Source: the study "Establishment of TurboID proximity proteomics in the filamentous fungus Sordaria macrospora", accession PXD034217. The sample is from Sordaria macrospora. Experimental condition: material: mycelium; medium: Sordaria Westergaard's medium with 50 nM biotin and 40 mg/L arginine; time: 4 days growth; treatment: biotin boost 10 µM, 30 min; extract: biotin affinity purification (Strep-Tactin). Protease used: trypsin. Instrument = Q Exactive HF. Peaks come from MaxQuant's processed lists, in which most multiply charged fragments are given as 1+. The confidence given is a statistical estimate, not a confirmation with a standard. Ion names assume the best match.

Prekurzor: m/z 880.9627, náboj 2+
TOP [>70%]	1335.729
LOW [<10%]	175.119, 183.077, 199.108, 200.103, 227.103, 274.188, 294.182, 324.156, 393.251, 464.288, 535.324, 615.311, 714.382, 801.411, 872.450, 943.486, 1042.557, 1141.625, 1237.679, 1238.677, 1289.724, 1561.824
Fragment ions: 175.119: y1 +R, 274.188: y2 +V, 615.311: y5 +PS[Formyl]E, 714.382: y6 +V, 801.411: y7 +S, 872.450: y8 +A, 943.486: y9 +A, 1042.557: y10 +V, 1141.625: y11 +V, 1238.677: y12 +P, 1335.729: y13 +P, 1561.824: y15 +PE, 200.103: b2 +AQ, 183.077: b2-NH3, 199.108: int PE-CO, 227.103: int PE, 294.182: int PPV, 324.156: int PEP, 393.251: int PPVV, 464.288: int PPVVA, 535.324: int PPVVAA
Suggested sequence: AQPEPPVVAASVPS[Formyl]EVR, 85%; alternatively something unlisted, 15%
Chemical formula: C77H125N21O26
Calculated mass: 1759.9105 Da
Mass error: +0.2 ppm
Explained intensity: 95%
Backbone bonds with an ion: 12 of 16
Protein: Uncharacterized protein (SMACR_06292, A0A8S8ZWH9)
Location: 569-585
Protein's organism: Sordaria macrospora